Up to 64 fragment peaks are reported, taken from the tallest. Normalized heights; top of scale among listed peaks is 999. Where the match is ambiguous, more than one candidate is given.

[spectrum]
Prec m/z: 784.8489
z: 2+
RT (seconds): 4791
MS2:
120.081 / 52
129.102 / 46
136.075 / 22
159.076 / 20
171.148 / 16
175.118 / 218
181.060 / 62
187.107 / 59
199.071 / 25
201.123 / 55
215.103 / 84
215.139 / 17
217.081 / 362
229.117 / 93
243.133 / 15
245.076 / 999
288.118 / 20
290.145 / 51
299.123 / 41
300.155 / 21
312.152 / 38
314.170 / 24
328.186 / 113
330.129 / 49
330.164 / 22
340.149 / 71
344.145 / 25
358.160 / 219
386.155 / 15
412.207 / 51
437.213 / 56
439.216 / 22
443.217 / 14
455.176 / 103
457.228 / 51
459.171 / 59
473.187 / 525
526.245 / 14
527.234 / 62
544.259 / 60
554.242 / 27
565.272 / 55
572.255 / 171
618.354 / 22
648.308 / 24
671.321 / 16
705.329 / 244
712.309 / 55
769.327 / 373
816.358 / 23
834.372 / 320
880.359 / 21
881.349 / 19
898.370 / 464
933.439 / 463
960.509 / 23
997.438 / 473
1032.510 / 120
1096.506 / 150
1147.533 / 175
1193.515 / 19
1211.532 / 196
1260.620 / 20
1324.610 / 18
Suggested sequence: DELDVVEGM(ox)QFDR
Confidence: 99%
Other possibilities: none found
Modified residues: oxidation on M9 | Theoretical neutral mass: 1567.6824 Da | Precursor mass error: +0.5 ppm | Intensity explained: 91% | Cleavages seen: 11 of 12 | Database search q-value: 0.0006 | Observed mass: 1567.683 Da | Specificity: one end was not made by the enzyme
Ions assigned:
245.076 b(2)
473.187 b(4)
997.438 y(8)
898.370 y(7)
933.439 y(8)-CH4SO
769.327 y(6)
217.081 a(2)
834.372 y(7)-CH4SO
705.329 y(6)-CH4SO
358.160 b(3)
175.118 y(1)
1211.532 y(10)
1147.533 y(10)-CH4SO
572.255 b(5)
1096.506 y(9)
1032.510 y(9)-CH4SO
328.186 internal LDV
455.176 b(4)-H2O
229.117 internal LD
215.103 internal DV
340.149 b(3)-H2O
544.259 a(5)
187.107 internal DV-CO
437.213 y(3)
712.309 y(5)
201.123 internal LD-CO
565.272 y(4)
120.081 imm. F
290.145 y(2)
457.228 internal ELDV
554.242 b(5)-H2O
314.170 internal DVV
648.308 y(5)-CH4SO
330.164 a(3)
880.359 y(7)-H2O
1260.620 y(11)-CH4SO
1193.515 y(10)-H2O
881.349 y(7)-NH3
1324.610 y(11)
215.139 internal EL-CO
671.321 b(6)
243.133 internal EL

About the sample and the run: Proteolysis was carried out with trypsin. The measurements were made on Q Exactive HF.